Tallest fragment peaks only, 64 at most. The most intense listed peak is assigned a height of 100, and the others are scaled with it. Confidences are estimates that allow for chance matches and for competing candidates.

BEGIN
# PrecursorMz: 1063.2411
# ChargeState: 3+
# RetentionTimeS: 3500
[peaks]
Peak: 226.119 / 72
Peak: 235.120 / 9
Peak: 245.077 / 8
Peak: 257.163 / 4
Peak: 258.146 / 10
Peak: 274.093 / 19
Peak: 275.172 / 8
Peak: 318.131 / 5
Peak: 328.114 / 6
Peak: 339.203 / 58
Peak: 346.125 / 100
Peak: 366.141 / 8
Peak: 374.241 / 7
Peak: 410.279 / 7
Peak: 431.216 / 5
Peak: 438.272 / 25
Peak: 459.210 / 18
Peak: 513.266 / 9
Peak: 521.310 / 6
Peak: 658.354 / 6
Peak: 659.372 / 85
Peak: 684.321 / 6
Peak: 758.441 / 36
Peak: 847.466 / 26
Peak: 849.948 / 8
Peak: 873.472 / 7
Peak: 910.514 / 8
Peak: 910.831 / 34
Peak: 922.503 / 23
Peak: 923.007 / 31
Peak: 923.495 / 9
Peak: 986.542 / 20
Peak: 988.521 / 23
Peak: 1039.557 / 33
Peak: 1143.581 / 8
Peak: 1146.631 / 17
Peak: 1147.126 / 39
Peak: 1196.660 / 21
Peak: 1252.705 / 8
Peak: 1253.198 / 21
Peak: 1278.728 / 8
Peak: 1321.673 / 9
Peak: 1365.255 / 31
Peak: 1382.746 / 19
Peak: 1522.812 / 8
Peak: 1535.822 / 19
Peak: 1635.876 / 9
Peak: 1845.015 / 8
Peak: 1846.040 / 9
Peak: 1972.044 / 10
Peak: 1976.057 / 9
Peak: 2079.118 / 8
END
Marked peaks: 275.172 y_2; 374.241 y_3; 659.372 y_6; 758.441 y_7; 873.472 y_8; 986.542 y_9; 1382.746 y_13; 922.503 y_17(2+); 1039.557 y_19(2+); 1146.631 y_21(2+); 1252.705 y_23(2+); 1365.255 y_25(2+); 346.125 b_3; 459.210 b_4; 684.321 b_6; 257.163 y_2-18; 258.146 y_2-17; 328.114 b_3-18; 318.131 a_3; 431.216 a_4; 226.119 PQ internal; 235.120 PH internal; 245.077 DE internal; 339.203 LPQ internal; 438.272 PQLV internal; 513.266 PSTVQ internal; 923.007 y_17(2+) 13C; 1147.126 y_21(2+) 13C; 1253.198 y_23(2+) 13C
Peptide call: TDELPQLVTLPHPNLHGPEILDVPSTVQK
Probability: 90%
Mods: none; Molecular formula: C143H231N37O45; Explained intensity: 72%; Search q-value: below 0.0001; Protein: Fibronectin (Fn1, P11276); Residues whose order the peaks leave open: T1-E3, P5-Q6, L7-V8, T9-L10, P11-H12, P13-H16, G17-I20, P24-T26, Q28-K29

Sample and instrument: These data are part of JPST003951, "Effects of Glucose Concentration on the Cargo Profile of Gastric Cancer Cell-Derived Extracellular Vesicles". Source organism: Mus musculus. Experimental condition: strain: GAN-KP gastric cancer cells; material: extracellular vesicles from conditioned medium. Digestion protease: trypsin. Source instrument: Q Exactive.